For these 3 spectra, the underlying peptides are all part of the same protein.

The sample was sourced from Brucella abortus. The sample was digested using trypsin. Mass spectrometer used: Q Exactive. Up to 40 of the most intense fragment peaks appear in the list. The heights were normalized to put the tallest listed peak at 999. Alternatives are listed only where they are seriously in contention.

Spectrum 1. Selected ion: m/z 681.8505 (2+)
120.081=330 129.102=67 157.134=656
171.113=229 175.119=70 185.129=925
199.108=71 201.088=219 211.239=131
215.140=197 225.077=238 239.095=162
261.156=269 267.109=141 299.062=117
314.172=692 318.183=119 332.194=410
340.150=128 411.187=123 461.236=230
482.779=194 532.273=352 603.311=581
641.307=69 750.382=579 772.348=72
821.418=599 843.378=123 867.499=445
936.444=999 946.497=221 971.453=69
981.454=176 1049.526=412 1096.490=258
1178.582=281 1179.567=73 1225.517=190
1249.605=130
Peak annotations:
- y3 +GGK, 261.156
- y4 +A, 332.194
- y5 +E, 461.236
- y6 +A, 532.273
- y7 +A, 603.311
- y8 +F, 750.382
- y9 +A, 821.418
- y10 +D, 936.444
- y11 +L, 1049.526
- y12 +E, 1178.582
- y13 +A, 1249.605
- b2 +LA, 185.129
- b3 +E, 314.172
- y1-H2O, 129.102
- a2, 157.134
- internal-AE, 201.088
- Imm-F, 120.081
Likeliest peptide: LAELDAFAAEAGGK 99%

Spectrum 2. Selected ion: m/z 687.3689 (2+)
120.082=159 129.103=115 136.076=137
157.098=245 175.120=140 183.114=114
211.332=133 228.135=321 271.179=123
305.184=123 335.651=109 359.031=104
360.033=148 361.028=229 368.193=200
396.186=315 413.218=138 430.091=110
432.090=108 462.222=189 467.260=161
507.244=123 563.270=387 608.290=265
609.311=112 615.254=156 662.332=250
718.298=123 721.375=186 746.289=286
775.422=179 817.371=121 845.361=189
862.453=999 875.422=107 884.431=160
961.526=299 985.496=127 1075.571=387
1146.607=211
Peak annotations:
- y4, 462.222
- y5 +T, 563.270
- y6 +V, 662.332
- y7 +L, 775.422
- y8 +S, 862.453
- y9 +V, 961.526
- y10 +N, 1075.571
- y11 +A, 1146.607
- b2 +VG, 157.098
- b3 +A, 228.135
- b5 +AN, 413.218
- b5-NH3, 396.186
- a2, 129.103
Likeliest peptide: VGAANVSLVTGEEK 99%
Probably mixed in: NDRDNMVTQTYLTSDTGK, 3+, precursor 686.99. Ions: y3 305.184, y5 507.244, y6 608.290, b5 615.254, y7 721.375, b6 746.289, b7 845.361

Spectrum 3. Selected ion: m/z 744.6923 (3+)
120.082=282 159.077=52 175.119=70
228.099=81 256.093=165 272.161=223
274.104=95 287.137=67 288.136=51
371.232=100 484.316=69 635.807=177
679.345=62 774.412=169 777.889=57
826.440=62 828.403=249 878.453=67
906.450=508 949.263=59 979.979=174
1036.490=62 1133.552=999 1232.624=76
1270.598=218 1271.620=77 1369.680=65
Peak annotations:
- y1 +R, 175.119
- y6, 774.412
- y8 +FD, 1036.490
- y9 +P, 1133.552
- y10 +H, 1270.598
- y10++, 635.807
- y11 +V, 1369.680
- y13++ +GQ, 777.889
- y14++ +T, 828.403
- y16++ +GV, 906.450
- y17++ +F, 979.979
- b3 +DGT, 274.104
- y2-NH3, 287.137
- b3-H2O, 256.093
- internal-GT, 159.077
- Imm-F, 120.082
Likeliest peptide: DGTFGVTGQVHPFDEELVER 99%

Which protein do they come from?
ATP-dependent helicase (BruAb1_1754, Q57BB2).

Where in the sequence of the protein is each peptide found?
VGAANVSLVTGEEK (64-77), DGTFGVTGQVHPFDEELVER (279-298), LAELDAFAAEAGGK (827-840).

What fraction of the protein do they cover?
Residue count: 48 covered of 1028 total (5%).